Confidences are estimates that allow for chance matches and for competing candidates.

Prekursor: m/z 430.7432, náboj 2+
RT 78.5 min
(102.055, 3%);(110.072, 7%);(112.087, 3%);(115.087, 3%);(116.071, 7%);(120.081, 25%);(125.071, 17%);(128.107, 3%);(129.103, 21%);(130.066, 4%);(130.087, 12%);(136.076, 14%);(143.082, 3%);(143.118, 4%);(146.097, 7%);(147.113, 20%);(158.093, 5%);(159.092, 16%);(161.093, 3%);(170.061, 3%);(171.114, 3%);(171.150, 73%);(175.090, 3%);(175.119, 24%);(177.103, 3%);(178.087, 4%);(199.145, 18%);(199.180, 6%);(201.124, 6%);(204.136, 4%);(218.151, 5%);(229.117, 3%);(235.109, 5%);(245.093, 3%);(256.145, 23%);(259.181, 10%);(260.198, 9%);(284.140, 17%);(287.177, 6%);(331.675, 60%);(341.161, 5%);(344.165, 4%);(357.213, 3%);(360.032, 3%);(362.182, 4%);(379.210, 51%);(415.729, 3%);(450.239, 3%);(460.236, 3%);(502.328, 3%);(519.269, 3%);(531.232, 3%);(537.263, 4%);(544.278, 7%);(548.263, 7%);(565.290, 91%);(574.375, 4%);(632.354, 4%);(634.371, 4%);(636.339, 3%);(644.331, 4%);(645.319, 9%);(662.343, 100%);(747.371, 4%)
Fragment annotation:
  112.087 Imm-R-NH3
  120.081 Imm-F
  158.093 y1-NH3
  159.092 Imm-W
  171.150 a2
  175.119 y1
  199.145 b2
  256.145 internal PW-CO
  284.140 internal PW
  331.675 y5²⁺
  341.161 internal PWG
  362.182 y3-NH3
  379.210 y3
  548.263 y4-NH3
  565.290 y4
  645.319 y5-NH3
  662.343 y5
Best candidate: VVPWGFR
Probability correct: 85%
Competing matches: none of these, probability 15%
Modifications: none
Chemical formula: C43H61N11O8
Monoisotopic mass: 859.4705 Da
Precursor mass error: +1.6 ppm
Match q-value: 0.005
Precursor neutral mass: 859.472 Da
Stretches of unproven order: G5-F6

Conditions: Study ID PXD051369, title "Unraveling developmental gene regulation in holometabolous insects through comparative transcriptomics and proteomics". The origin of the sample is Bombyx mori. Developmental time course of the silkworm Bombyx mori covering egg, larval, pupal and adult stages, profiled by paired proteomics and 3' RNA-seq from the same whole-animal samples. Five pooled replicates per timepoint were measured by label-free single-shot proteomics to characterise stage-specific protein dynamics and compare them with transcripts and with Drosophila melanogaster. Sample conditions: material: whole animal; time: pupa, day 3 post-pupation; stage: pupa. Proteolysis: trypsin. The instrument was Orbitrap Exploris 480, and the fragmentation method was HCD.